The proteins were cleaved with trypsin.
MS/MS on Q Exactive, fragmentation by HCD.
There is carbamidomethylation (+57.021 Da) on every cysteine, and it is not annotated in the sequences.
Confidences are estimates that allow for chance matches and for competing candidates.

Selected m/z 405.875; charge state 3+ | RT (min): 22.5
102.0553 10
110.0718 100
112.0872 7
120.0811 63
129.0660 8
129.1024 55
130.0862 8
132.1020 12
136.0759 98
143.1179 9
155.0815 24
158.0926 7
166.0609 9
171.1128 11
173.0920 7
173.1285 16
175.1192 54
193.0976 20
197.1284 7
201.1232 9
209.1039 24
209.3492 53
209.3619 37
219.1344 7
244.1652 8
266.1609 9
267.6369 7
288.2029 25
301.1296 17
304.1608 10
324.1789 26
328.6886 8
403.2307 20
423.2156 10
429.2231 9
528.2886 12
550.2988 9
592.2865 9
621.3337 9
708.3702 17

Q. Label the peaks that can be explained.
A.
y1 +R 175.12
y2 +E 304.16
y3 +V 403.23
y4 +F 550.30
y5 +A 621.33
y6 +S 708.37
y7++ +H 423.22
y1-NH3 158.09
a1 102.06
a2 173.09
imm(H) 110.07
imm(R-NH3) 112.09
imm(F) 120.08

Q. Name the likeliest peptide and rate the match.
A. EAVAHSAFVER [99%]

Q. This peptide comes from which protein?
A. HATPase_c domain-containing protein (A0A1I8HGW6), residues 266 to 276 (shared; other genes: 4).

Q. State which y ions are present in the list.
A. y1, y2, y3, y4, y5, y6 and y7.

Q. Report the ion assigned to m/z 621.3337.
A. m/z 621.3337 = y5; the last 5 residues (AFVER), charge 1+.

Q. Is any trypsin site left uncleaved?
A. The peptide contains none.